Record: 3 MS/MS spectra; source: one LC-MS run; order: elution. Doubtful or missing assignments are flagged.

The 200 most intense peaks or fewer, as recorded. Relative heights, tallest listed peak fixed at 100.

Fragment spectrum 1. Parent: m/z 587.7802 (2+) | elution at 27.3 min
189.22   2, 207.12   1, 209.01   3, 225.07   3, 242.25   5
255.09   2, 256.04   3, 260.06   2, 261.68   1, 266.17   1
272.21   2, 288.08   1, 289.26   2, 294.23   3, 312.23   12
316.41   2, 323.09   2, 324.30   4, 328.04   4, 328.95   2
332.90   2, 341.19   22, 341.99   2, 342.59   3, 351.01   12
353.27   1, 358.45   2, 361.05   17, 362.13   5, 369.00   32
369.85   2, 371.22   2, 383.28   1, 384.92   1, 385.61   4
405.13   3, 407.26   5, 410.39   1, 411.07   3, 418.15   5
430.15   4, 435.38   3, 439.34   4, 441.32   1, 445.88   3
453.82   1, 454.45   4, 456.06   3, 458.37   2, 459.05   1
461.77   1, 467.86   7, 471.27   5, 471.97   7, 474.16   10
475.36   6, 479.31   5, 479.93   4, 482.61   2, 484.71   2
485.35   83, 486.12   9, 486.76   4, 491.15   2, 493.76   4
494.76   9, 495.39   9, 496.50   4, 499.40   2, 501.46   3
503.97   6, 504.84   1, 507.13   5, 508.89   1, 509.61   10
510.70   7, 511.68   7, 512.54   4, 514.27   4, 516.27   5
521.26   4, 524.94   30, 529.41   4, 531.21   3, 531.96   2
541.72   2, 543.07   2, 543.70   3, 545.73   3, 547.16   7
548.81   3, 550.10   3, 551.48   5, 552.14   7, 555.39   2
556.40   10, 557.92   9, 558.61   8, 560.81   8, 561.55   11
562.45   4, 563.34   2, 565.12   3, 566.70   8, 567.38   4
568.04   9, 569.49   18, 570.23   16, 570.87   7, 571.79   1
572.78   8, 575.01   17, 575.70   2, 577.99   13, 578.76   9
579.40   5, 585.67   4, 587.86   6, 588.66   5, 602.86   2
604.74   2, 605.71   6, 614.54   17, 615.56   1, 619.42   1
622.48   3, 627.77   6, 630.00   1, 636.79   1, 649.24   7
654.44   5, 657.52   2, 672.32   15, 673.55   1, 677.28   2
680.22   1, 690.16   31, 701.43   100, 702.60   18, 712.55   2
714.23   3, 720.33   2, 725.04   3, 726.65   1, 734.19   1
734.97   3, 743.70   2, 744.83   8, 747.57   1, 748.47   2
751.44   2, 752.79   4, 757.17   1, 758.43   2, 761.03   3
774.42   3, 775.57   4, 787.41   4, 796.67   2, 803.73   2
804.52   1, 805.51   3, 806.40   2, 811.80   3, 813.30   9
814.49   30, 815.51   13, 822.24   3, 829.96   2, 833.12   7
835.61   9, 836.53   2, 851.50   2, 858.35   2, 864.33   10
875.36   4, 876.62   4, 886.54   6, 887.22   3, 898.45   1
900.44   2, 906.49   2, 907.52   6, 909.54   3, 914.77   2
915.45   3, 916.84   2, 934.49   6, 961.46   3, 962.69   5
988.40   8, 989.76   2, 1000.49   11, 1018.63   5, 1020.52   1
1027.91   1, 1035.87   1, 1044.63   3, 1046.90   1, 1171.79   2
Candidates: {"ADC[+71.0371]ISEPVNR": 0.90}
Protein: Glycerol-3-phosphate dehydrogenase, mitochondrial (GPD2, P43304)
Annotation: 701.43 y(6), 485.35 y(4), 690.16 b(6), 814.49 y(7), 702.60 y(6) isotope, 361.05 b(3), 614.54 y(5), 672.32 b(6)-H2O, 815.51 y(7) isotope, 1000.49 b(9), 474.16 b(4), 494.76 y(8)++, 886.54 b(8), 362.13 b(3) isotope, 787.41 b(7), 289.26 y(2), 615.56 y(5) isotope

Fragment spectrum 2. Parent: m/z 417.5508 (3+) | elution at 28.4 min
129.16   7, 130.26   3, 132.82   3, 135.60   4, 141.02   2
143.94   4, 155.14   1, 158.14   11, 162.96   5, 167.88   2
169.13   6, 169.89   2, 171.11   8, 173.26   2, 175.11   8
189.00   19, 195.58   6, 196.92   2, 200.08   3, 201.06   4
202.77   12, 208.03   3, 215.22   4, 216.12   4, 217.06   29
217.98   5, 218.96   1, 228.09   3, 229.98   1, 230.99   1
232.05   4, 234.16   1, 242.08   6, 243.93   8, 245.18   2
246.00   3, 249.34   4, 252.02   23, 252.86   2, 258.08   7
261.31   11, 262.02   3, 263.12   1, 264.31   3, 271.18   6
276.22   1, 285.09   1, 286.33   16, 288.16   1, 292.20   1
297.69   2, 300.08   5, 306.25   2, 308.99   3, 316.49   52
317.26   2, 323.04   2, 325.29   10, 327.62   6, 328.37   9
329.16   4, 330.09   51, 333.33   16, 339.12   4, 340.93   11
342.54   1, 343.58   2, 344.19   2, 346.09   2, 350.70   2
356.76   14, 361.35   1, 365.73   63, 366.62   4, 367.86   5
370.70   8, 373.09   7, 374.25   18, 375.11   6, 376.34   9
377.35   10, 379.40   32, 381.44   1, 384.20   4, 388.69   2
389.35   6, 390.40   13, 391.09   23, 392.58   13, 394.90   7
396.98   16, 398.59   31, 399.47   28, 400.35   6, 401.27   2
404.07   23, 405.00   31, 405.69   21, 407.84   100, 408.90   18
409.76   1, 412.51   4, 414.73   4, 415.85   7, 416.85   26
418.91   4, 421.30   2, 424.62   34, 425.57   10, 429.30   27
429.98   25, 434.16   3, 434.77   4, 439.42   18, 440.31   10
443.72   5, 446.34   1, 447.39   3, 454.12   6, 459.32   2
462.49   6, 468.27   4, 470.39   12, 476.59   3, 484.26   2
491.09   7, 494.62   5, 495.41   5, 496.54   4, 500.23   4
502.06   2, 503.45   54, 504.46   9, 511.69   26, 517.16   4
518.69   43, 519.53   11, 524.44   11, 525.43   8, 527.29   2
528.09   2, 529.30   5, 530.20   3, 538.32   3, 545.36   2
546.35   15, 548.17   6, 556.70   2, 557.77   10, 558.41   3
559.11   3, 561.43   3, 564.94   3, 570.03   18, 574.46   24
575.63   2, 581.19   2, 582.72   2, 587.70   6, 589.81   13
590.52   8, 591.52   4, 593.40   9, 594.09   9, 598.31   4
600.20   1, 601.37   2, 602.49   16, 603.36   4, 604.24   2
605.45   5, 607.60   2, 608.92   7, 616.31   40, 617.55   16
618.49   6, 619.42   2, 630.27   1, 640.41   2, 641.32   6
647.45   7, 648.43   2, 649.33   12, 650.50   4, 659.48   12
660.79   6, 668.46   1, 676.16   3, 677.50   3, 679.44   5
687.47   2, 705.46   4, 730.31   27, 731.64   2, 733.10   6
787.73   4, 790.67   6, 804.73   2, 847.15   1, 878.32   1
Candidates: not identified

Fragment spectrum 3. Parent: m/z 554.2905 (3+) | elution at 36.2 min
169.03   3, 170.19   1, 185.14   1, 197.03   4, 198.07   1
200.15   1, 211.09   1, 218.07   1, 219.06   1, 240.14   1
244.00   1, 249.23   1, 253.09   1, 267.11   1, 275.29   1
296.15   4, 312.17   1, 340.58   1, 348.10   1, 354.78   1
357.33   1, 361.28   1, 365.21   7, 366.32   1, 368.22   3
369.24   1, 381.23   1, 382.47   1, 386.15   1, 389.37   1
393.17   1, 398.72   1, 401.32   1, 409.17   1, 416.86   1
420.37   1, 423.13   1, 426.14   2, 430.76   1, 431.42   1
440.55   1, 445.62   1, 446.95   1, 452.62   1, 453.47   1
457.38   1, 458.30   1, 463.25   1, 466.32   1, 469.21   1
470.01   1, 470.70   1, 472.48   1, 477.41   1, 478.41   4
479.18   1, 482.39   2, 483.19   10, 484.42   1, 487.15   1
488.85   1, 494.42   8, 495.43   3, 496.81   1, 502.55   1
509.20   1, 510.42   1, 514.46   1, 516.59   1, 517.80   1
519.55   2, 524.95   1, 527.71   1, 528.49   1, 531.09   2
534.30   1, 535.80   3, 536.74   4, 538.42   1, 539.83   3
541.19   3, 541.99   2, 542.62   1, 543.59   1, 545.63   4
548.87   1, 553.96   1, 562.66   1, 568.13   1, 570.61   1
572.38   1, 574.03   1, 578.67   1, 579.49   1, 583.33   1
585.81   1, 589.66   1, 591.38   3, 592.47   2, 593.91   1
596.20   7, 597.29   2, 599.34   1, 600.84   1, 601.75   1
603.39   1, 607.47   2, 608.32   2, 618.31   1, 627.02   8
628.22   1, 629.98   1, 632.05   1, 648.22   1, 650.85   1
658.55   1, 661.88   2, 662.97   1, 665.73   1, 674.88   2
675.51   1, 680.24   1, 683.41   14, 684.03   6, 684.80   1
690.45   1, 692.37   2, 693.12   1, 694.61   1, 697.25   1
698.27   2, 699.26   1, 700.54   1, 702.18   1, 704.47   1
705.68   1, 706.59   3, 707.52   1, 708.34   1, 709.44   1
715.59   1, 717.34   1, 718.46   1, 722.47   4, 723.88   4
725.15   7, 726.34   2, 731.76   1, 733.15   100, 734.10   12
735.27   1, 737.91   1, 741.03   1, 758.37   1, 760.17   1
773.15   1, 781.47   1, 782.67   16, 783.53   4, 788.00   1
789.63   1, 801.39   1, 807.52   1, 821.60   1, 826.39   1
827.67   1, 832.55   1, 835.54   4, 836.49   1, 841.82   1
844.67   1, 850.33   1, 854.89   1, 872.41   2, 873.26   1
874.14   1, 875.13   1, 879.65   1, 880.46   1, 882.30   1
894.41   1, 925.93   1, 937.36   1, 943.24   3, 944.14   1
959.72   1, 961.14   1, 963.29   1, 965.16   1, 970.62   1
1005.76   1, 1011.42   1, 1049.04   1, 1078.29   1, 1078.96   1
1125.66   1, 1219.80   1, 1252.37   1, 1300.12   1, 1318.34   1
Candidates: {"PVVIC[+71.0371]DKEDTETIK": 0.90}
Protein: Glutamine--fructose-6-phosphate aminotransferase [isomerizing] 1 (GFPT1, Q06210)
Annotation: 733.15 y(12)++, 782.67 y(13)++, 683.41 y(11)++, 483.19 y(12)-H2O+++, 627.02 y(10)++, 197.03 b(2), 478.41 b(8)++, 723.88 y(12)-H2O++, 835.54 y(7), 296.15 b(3), 169.03 a(2), 591.38 y(5), 706.59 y(6), 539.83 y(9)++, 535.80 b(9)++, 482.39 y(8)++, 592.47 y(5) isotope, 707.52 y(6) isotope, 836.49 y(7) isotope

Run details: This one is from Homo sapiens. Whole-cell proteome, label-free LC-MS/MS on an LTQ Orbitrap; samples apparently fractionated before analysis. Recorded for this sample: strain: RERF-LC-KJ; material: cells; health: lung adenocarcinoma. enzyme=trypsin. Mass spectrometer LTQ Orbitrap, fragmentation CID. Fragment tolerance: 0.5 m/z.